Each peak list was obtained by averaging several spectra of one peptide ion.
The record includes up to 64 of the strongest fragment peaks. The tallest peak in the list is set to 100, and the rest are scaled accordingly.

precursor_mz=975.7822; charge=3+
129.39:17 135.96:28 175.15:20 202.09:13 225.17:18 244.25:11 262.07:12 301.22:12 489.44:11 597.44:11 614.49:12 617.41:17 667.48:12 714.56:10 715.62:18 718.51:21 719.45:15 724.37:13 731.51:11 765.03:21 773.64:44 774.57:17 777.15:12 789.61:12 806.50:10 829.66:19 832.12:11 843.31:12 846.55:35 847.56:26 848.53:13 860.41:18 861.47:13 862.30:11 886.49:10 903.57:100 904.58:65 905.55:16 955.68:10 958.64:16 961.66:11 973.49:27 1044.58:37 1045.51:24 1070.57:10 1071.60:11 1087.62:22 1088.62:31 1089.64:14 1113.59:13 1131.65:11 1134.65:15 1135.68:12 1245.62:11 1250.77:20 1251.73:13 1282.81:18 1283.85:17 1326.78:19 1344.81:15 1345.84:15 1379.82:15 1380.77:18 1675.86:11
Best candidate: HSPMYDELASNSN[Deamidated]VEYIAGGATQNSIR
ID confidence: 0.60
Runners-up: HSPMYDELASN[Deamidated]SNVEYIAGGATQNSIR (confidence 0.35)
Annotation for the leading candidate:
129.39 17 unknown
135.96 28 unknown
175.15 20 y1
202.09 13 unknown
225.17 18 b2
244.25 11 unknown
262.07 12 unknown
301.22 12 unknown
489.44 11 y4
597.44 11 unknown
614.49 12 unknown
617.41 17 y5
667.48 12 unknown
714.56 10 unknown
715.62 18 b13-H2O 2+
718.51 21 y6
719.45 15 unknown
724.37 13 b13 2+
731.51 11 unknown
765.03 21 b14-H2O 2+
773.64 44 b14 2+
774.57 17 unknown
777.15 12 unknown
789.61 12 y7
806.50 10 unknown
829.66 19 b15-H2O 2+
832.12 11 y16-H2O 2+
843.31 12 unknown
846.55 35 y8
847.56 26 unknown
848.53 13 unknown
860.41 18 b7
861.47 13 unknown
862.30 11 unknown
886.49 10 y9-NH3
903.57 100 y9
904.58 65 y9 M+1
905.55 16 unknown
955.68 10 unknown
958.64 16 unknown
961.66 11 unknown
973.49 27 b8
1044.58 37 b9
1045.51 24 b9 M+1
1070.57 10 unknown
1071.60 11 unknown
1087.62 22 y11
1088.62 31 unknown
1089.64 14 unknown
1113.59 13 b10-H2O
1131.65 11 b10
1134.65 15 unknown
1135.68 12 unknown
1245.62 11 b11
1250.77 20 y12
1251.73 13 y12 M+1
1282.81 18 unknown
1283.85 17 unknown
1326.78 19 unknown
1344.81 15 unknown
1345.84 15 unknown
1379.82 15 y13
1380.77 18 unknown
1675.86 11 b15

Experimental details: Species: Zea mays. Fragmentation used: HCD. The fragment scans are low resolution (about ±0.5 m/z).